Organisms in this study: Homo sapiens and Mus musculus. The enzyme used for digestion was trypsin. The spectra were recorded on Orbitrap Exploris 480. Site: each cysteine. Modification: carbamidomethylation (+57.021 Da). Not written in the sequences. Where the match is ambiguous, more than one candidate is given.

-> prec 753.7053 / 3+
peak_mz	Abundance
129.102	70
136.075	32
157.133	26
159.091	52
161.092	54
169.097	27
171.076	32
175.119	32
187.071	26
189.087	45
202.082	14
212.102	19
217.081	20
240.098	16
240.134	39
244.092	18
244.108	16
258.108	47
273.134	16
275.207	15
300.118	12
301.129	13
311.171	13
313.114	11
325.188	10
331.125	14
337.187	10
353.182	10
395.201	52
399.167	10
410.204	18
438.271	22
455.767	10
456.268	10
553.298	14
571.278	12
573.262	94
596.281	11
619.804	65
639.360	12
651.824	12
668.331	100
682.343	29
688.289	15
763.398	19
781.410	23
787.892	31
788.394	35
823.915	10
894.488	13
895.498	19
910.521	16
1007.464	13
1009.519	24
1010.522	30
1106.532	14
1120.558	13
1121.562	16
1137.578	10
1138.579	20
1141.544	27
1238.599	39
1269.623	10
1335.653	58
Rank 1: EGALGWAPAAPPPLKDDPEGDR (probable)
Formula: C100H151N27O33
Precursor mass error: -1.2 ppm
Backbone bonds with an ion: 9 of 21
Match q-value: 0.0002
Protein: Zinc finger BED domain-containing protein 3 (ZBED3, Q96IU2)
Position in protein: 203-224
Taxon: Homo sapiens
Observed mass: 2258.094 Da
Order taken from the database: E1-G2, L4-A7, P8-A10, P13-D16, P18-D21
Identified fragments:
668.331: y12++
573.262: y5
619.804: y11++
1335.653: y12
159.091: immonium W
258.108: b3
240.134: int APA
1238.599: y11
788.394: y15++ 13C
175.119: y1
787.892: y15++
1141.544: y10
187.071: b2
410.204: b5-H2O
240.098: b3-H2O
688.289: y6
311.171: int APAA
571.278: y10++
596.281: b6-H2O
337.187: int PAAP
353.182: b4-H2O